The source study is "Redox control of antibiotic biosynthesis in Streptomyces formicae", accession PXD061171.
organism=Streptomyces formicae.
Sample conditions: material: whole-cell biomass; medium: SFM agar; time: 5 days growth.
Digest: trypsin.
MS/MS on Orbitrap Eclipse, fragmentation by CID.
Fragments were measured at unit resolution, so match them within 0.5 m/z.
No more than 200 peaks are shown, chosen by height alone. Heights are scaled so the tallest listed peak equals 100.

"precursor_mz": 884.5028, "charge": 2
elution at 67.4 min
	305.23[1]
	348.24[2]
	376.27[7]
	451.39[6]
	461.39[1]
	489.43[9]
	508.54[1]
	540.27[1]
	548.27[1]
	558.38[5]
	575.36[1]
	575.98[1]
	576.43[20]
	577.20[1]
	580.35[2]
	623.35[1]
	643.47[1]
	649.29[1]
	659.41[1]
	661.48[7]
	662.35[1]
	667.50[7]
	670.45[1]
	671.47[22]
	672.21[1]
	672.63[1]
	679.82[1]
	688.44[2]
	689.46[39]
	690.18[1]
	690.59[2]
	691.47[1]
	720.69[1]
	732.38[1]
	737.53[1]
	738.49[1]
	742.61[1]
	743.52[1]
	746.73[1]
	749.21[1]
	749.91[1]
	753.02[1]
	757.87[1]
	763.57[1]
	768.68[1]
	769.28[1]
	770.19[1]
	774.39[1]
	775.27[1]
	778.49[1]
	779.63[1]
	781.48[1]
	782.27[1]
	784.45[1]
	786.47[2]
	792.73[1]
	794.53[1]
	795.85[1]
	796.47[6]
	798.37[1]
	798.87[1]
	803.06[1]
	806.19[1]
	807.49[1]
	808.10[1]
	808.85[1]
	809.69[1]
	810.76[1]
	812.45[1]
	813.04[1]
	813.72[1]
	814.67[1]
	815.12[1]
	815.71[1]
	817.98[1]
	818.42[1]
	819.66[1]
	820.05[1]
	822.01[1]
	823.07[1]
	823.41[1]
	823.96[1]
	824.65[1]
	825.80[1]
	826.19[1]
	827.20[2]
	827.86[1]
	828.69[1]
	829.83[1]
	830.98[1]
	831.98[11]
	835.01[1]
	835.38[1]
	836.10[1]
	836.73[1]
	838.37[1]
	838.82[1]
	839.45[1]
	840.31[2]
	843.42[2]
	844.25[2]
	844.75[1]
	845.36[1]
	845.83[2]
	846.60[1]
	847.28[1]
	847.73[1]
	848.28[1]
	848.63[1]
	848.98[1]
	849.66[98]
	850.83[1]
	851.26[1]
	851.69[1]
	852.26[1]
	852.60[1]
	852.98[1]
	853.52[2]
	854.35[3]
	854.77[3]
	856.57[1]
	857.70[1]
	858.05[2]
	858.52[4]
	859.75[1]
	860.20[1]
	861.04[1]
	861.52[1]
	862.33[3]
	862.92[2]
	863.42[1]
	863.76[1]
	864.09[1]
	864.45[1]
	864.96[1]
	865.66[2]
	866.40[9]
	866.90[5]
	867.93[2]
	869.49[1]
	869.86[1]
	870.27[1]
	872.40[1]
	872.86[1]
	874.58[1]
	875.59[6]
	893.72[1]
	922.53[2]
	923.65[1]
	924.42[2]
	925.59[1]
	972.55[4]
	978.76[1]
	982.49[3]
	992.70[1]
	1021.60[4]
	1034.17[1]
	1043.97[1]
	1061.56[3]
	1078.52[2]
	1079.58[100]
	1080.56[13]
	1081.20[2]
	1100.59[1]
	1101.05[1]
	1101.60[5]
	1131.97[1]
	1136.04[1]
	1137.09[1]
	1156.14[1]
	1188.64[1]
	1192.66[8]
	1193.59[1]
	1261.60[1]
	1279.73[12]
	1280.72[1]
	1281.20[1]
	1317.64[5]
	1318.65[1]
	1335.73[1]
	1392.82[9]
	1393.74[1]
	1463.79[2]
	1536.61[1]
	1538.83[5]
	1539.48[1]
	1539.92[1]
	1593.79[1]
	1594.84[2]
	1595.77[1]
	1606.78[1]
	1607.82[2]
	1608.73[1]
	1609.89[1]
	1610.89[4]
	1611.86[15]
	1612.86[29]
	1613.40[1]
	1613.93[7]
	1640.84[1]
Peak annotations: 376.27 -> b1; 451.39 -> y1; 489.43 -> b2; 558.38 -> b3-H2O; 576.43 -> b3; 580.35 -> y2; 661.48 -> a4; 667.50 -> y3; 671.47 -> b4-H2O; 689.46 -> b4; 796.47 -> y4; 875.59 -> precursor-H2O++; 972.55 -> b7; 982.49 -> y6; 1061.56 -> y7-H2O; 1079.58 -> y7; 1080.56 -> y7 M+1; 1101.60 -> b8; 1192.66 -> y8; 1193.59 -> y8 M+1; 1279.73 -> y9; 1280.72 -> y9 M+1; 1317.64 -> b10; 1318.65 -> b10 M+1; 1392.82 -> y10; 1393.74 -> y10 M+1
Peptide call: [+304.2071]-ALSIPGEESEK[+304.2071] (prob. 99%)
Modified residues: a TMTpro tag on the N-terminus and a TMTpro tag on K11
Formula: C65[13C]14H132N14[15N]4O26
Monoisotopic mass: 1766.9911 Da
Explained intensity: 45%
Protein's organism: Streptomyces formicae
Measured neutral mass: 1766.991 Da